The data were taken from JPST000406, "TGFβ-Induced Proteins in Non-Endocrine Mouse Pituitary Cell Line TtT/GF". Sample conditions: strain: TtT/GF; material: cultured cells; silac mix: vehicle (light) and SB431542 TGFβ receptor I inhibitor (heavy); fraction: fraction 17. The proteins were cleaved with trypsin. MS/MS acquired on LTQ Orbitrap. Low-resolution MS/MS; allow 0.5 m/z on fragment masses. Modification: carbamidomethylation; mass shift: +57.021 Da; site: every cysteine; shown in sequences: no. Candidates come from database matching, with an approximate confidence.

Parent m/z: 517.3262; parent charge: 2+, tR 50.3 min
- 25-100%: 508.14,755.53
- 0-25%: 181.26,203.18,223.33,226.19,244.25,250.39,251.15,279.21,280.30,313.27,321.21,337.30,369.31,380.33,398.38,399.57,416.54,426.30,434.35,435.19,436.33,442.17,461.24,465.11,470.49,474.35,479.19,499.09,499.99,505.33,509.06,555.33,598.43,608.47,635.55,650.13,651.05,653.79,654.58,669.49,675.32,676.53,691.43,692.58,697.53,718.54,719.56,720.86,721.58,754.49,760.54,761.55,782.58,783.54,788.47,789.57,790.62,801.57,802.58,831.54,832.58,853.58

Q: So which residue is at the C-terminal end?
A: Arginine (R).

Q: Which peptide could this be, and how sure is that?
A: GAALITAVGVR(+6)
How sure: very strong

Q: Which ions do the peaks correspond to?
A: {"181.26": "y1", "280.30": "y2", "337.30": "y3", "436.33": "y4", "608.47": "y6", "721.58": "y7", "313.27": "b4", "426.30": "b5", "598.43": "b7", "697.53": "b8", "754.49": "b9", "853.58": "b10", "669.49": "a8", "508.14": "prec-H2O²⁺"}